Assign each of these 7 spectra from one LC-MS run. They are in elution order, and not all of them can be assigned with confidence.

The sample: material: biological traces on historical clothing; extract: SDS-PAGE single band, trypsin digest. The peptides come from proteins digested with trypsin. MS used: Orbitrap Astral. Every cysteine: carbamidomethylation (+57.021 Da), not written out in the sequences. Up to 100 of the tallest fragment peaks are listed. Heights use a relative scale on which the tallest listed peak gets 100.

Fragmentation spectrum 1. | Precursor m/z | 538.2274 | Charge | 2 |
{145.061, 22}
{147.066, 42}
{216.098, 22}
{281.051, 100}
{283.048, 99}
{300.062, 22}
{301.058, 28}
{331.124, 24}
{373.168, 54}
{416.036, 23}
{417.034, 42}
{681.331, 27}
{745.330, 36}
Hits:
- SGADPDM(+15.99)NPR - favoured, 70%
Observed mass: 1074.440 Da
Fragment matches:
y(6)	745.330
y(6) 2+	373.168
b(2)	145.061
b(3)	216.098
b(4)	331.124
y(6)-CH4SO	681.331

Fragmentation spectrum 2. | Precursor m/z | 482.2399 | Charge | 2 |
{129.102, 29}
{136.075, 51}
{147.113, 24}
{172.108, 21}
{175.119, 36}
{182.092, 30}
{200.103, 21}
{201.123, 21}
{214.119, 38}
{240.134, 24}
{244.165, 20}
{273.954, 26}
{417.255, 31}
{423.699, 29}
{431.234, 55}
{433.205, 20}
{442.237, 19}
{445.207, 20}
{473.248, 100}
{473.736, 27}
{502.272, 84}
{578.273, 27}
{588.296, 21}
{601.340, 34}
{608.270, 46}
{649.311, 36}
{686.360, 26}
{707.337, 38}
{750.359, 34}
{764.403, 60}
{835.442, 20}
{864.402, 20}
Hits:
- VNTAM(+15.99)FHK - probable, 95%
Modified residues: oxidation on M5
Share of listed intensity explained: 29%
Observed mass: 962.465 Da
Fragment matches:
y(1)	147.113
y(3)	431.234
y(4)	578.273
y(5)	649.311
y(6)	750.359
y(7)	864.402
b(2)	214.119
y(1)-H2O	129.102
y(6)-CH4SO	686.360
y(7)-H2O 2+	423.699

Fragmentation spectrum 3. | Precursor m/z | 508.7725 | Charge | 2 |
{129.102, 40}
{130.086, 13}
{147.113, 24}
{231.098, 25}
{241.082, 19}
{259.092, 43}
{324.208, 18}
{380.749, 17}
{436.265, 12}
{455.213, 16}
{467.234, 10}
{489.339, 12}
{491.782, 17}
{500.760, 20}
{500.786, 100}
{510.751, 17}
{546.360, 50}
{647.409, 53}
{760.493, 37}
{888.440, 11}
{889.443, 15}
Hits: no confident match
Observed mass: 1015.530 Da

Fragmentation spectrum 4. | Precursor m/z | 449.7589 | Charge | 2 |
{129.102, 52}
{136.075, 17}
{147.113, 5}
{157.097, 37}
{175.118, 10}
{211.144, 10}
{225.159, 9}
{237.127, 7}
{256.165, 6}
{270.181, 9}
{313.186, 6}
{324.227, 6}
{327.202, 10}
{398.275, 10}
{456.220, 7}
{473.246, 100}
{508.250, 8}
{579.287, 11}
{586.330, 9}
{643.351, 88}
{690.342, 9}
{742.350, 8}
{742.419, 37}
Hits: no confident match
Observed mass: 897.503 Da

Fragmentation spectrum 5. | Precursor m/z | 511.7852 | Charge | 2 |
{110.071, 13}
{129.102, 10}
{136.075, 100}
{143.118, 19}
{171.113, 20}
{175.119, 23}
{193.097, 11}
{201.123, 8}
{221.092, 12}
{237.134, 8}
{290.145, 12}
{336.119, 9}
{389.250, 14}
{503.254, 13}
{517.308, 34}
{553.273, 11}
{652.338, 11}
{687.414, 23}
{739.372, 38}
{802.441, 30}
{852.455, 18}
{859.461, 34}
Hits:
- VAISVQSYR - probable, 95%
Modified residues: none
Share of listed intensity explained: 53%
Observed mass: 1021.556 Da
Fragment matches:
y(1)	175.119
y(4)	553.273
y(5)	652.338
y(6)	739.372
y(7)	852.455
b(2)	171.113
a(2)	143.118
internal-IS	201.123
immonium Y	136.075
Likely interfering peptide: YGDGIQLTR, 2+, precursor 511.77. Ions: b(2) 221.092, b(3) 336.119, y(3) 389.250, y(4) 517.308, y(6) 687.414, y(7) 802.441, y(8) 859.461

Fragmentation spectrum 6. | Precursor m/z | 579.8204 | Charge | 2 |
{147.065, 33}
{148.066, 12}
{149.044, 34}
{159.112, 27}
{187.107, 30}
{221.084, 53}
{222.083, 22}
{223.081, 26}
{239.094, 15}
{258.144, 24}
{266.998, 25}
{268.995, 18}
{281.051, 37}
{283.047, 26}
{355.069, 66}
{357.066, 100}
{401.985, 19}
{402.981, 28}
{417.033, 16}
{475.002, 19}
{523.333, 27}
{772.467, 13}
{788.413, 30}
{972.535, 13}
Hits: no reliable match
Observed mass: 1157.626 Da

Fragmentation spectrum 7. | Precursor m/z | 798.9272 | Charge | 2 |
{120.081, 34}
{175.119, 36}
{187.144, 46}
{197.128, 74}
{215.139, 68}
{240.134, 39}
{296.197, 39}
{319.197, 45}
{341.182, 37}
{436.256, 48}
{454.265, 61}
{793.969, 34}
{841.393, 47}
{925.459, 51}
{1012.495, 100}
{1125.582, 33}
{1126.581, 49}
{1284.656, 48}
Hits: none found
Observed mass: 1595.840 Da